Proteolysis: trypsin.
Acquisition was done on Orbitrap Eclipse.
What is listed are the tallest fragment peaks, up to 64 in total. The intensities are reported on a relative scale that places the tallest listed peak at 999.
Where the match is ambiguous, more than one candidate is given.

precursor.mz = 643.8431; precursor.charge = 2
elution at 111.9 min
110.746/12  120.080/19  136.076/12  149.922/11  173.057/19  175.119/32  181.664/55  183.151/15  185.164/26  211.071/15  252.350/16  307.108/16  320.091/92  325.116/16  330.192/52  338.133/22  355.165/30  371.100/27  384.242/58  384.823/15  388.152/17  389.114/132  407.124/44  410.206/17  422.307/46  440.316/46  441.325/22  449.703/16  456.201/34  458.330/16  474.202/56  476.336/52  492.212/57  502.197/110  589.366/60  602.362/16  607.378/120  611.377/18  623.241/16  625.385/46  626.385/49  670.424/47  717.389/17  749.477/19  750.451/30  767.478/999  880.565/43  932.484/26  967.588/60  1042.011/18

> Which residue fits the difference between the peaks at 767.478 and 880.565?
Spacing 113.087 -> leucine or isoleucine (L/I), residue mass 113.084.

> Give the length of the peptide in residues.
12 residues.

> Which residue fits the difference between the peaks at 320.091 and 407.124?
Spacing 87.033 -> serine (S), residue mass 87.032.

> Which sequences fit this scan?
N[+0.9840]GM[+15.9949]SIPPALTLR
Probability: 0.98
Also possible: nothing close

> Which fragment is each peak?
175.119  y1
670.424  y6
767.478  y7
384.242  y7^2
880.565  y8
967.588  y9
173.057  b2
320.091  b3
407.124  b4
750.451  y7-17
389.114  b4-18
502.197  b5-18

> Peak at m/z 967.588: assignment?
m/z 967.588 is due to y9, that is, the last 9 residues (SIPPALTLR), charge 1+.